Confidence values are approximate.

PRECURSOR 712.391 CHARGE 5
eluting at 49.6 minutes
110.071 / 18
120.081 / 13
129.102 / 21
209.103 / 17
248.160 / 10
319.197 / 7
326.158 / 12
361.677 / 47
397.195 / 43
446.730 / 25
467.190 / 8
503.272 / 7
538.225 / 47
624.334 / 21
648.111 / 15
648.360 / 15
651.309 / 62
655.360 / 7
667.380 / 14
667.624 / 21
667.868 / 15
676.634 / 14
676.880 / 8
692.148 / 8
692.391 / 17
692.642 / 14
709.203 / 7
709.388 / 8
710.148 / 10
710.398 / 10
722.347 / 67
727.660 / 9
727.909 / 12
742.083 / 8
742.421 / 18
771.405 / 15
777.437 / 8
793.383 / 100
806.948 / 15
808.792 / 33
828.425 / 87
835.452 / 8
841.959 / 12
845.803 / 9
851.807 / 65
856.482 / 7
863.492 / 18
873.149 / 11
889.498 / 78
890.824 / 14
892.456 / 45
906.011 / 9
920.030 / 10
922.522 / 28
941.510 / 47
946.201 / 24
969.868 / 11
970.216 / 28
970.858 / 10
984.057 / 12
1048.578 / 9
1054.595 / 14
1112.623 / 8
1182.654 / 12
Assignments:
248.160: y2 +TK
319.197: y3 +A
624.334: y6 +GTF
771.405: y7 +F
828.425: y8 +G
941.510: y9 +I
1054.595: y10 +I
1182.654: y11 +Q
777.437: y15++
841.959: y16++ +E
906.011: y17++ +K
984.057: y19++ +GV
1048.578: y20++ +E
1112.623: y21++ +K
742.083: y21+++
808.792: y23+++ +SI
851.807: y24+++ +E
889.498: y25+++ +L
922.522: y26+++ +V
946.201: y27+++ +A
969.868: y28+++ +A
209.103: b2 +HA
467.190: b4 +EE
538.225: b5 +A
651.309: b6 +L
326.158: b6++
722.347: b7 +A
361.677: b7++
793.383: b8 +A
397.195: b8++
892.456: b9 +V
446.730: b9++
503.272: b10++ +L
835.452: b24+++
873.149: b25+++ +I
129.102: y1-H2O
110.071: imm(H)
120.081: imm(F)
742.421: y21+++ M+1
Plausible peptides:
  HAEEALAAVLESIKEGVKESGKVQIIGFGTFATK 99%
Share of listed intensity explained: 77%
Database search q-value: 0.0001
From protein: Histone family protein DNA-binding protein (Amuc_1896, B2UNJ4)
Species: Akkermansia muciniphila
Measured neutral mass: 3556.919 Da

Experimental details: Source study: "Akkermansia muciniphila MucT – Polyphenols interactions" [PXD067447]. Source organism: Akkermansia muciniphila ATCC BAA-835. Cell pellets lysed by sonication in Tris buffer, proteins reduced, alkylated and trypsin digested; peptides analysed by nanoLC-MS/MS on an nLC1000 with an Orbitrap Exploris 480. Sample details: strain: MucT (ATCC BAA-835); material: cells; medium: basal medium; treatment: vehicle control; time: 12 h. The peptides come from proteins digested with trypsin. MS/MS on Orbitrap Exploris 480, fragmentation by HCD.